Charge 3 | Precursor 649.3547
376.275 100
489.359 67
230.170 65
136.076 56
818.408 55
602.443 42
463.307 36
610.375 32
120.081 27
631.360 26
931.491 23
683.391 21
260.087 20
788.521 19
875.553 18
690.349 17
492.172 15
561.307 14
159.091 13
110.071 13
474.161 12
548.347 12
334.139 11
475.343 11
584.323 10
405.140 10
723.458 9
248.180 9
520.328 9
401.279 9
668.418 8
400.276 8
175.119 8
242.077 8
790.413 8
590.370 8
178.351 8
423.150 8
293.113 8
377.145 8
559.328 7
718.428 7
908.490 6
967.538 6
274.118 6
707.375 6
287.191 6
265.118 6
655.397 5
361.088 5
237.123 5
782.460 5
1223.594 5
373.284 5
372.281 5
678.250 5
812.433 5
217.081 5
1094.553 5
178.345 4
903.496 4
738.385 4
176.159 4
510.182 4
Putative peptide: (+229.16)-TTEEQIYELFSK(+229.16)
Certainty: 99%
Modified residues: a TMT 6/10/11-plex tag on the N-terminus and a TMT 6/10/11-plex tag on K12
Calculated monoisotopic mass: 1945.0450 Da
Precursor error: -1.4 ppm
Bonds covered: 9 of 11
Observed mass: 1945.042 Da
Stretches of unproven order: T1-E3
Fragment assignments:
ion	m/z
F immonium	120.081
Y immonium	136.076
tag ion	230.170
y1+	376.275
y2+	463.307
b3+	561.307
y3+	610.375
b4+	690.349
y4+	723.458
a5+	790.413
b5+	818.408
a6+	903.496
b6+	931.491
b7+	1094.553
b8+	1223.594

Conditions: The study's record names Homo sapiens and Mus musculus. The sample: material: patient-derived xenograft tumor; clinical group: ER-positive breast cancer; fraction: 04. Proteins were digested with trypsin. Fragmentation by HCD; spectra measured on LTQ Orbitrap.